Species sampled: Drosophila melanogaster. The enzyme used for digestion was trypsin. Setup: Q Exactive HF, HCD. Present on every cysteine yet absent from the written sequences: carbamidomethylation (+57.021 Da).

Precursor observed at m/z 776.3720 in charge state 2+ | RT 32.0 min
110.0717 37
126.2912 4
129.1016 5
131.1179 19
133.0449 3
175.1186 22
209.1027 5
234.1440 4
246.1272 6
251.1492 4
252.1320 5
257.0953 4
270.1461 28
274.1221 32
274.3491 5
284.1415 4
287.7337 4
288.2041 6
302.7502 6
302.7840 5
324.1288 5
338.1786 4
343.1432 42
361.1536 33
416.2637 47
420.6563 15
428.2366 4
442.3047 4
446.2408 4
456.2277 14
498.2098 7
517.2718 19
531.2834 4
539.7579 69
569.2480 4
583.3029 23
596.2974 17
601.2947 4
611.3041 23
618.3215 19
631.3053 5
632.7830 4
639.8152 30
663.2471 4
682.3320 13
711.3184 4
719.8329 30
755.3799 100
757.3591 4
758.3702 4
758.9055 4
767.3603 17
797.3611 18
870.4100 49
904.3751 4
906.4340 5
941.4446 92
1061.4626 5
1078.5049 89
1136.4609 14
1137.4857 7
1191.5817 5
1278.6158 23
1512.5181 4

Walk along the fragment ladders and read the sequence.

The precursor has m/z 776.3720 and charge 2+, which gives a neutral mass of 1550.729 Da.

Reading from the C-terminal end, the y series starts at water plus a proton (19.018):
y1 175.1186: +156.1008 = R
y2 288.2041: +113.0855 = L/I
y3 416.2637: +128.0596 = Q
y4 531.2834: +115.0197 = D
y5 618.3215: +87.0381 = S
y6 755.3799: +137.0584 = H
y7 870.4100: +115.0301 = D
y8 941.4446: +71.0346 = A
y9 1078.5049: +137.0603 = H
y10 1191.5817: +113.0768 = L/I
y11 1278.6158: +87.0341 = S
Intact peptide (MH+) less the final y ion: 273.12 = a gap, perhaps C(+57.02) + L/I, or S + W

b series, N-terminal residue first, counted from a proton (1.007):
b2 274.1221: +273.1148 = a gap, perhaps C(+57.02) + L/I, or S + W
b3 361.1536: +87.0315 = S
b5 611.3041: +250.1505 = a gap, perhaps H + L/I
b6 682.3320: +71.0279 = A
b7 797.3611: +115.0291 = D
b ion 1136.4609: +339.0998 = an unresolved gap
MH+ - H2O - last b ion: 397.27 = an unresolved gap

What the steps support is <gap 273.1148>SLHADHSDQLR; they leave the rest open. I and L are not distinguished.

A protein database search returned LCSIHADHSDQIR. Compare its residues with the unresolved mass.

Gap 273.1148 -> LC[Carbamidomethyl] (273.115)
Calculated mass 1550.726 Da; observed 1550.729 Da.

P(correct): 0.99
Annotated peaks: 110.0717 [imm H] | 133.0449 [imm C(cam)] | 175.1186 [y1] | 209.1027 [HA internal] | 246.1272 [a2] | 251.1492 [IH internal] | 274.1221 [b2] | 288.2041 [y2] | 324.1288 [HAD internal] | 343.1432 [b3-H2O] | 361.1536 [b3] | 416.2637 [y3] | 456.2277 [b4-H2O] | 498.2098 [CSIH internal] | 531.2834 [y4] | 539.7579 [y9++] | 583.3029 [a5] | 596.2974 [y10++] | 601.2947 [y5-NH3] | 611.3041 [b5] | 618.3215 [y5] | 631.3053 [y11-NH3++] | 632.7830 [b11++] | 639.8152 [y11++] | 682.3320 [b6] | 711.3184 [y12-NH3++] | 719.8329 [y12++] | 755.3799 [y6] | 767.3603 [precursor-H2O++] | 797.3611 [b7] | 870.4100 [y7] | 941.4446 [y8] | 1061.4626 [y9-NH3] | 1078.5049 [y9] | 1136.4609 [b10] | 1191.5817 [y10] | 1278.6158 [y11]